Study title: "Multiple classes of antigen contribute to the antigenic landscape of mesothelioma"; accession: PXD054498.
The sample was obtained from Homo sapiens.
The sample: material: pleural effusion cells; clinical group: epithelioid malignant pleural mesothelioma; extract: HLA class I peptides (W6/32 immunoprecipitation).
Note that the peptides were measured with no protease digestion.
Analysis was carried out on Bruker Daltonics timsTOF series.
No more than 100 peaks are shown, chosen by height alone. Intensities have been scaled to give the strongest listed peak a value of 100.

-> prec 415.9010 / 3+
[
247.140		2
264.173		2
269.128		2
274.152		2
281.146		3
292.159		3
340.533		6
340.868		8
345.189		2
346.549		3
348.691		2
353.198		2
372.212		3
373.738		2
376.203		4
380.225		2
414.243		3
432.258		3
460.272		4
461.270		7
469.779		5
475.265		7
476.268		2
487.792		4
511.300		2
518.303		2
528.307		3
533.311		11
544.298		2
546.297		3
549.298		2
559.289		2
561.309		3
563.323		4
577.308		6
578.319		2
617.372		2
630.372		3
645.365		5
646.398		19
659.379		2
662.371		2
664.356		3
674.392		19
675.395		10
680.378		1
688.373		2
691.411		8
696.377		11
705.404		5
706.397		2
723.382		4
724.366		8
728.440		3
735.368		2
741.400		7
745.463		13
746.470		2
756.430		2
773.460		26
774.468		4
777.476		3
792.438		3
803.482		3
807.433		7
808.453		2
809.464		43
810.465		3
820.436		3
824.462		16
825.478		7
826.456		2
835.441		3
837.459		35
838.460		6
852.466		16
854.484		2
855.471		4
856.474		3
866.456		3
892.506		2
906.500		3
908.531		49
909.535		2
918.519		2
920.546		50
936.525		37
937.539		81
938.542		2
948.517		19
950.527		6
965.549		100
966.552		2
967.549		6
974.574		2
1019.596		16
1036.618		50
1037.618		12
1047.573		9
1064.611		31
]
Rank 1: KYKERFLVY - 99%
PTMs: none; Elemental formula: C61H92N14O14; Precursor mass error: -8.5 ppm; Backbone bonds with an ion: 8 of 8; Protein match: Proto-oncogene vav (VAV1, P15498); Species: Homo sapiens
Interpreted peaks:
- a2, 264.173
- b2-H2O, 274.152
- y2, 281.146
- b2, 292.159
- b5²⁺, 353.198
- int. KER, 414.243
- int. ERFL, 546.297
- b4, 549.298
- y8²⁺, 559.289
- int. KERF, 561.309
- int. YKER, 577.308
- int. YKER 13C, 578.319
- y5-NH3, 680.378
- b5-NH3, 688.373
- b5, 705.404
- b5 13C, 706.397
- y6-H2O, 808.453
- a6, 824.462
- a6 13C, 825.478
- y6, 826.456
- b6-NH3, 835.441
- b6, 852.466
- y7-H2O, 936.525
- y7-NH3, 937.539
- y7-NH3 13C, 938.542
- b7-NH3, 948.517
- b7, 965.549
- b7 13C, 966.552
- a8, 1036.618
- a8 13C, 1037.618
- b8-NH3, 1047.573
- b8, 1064.611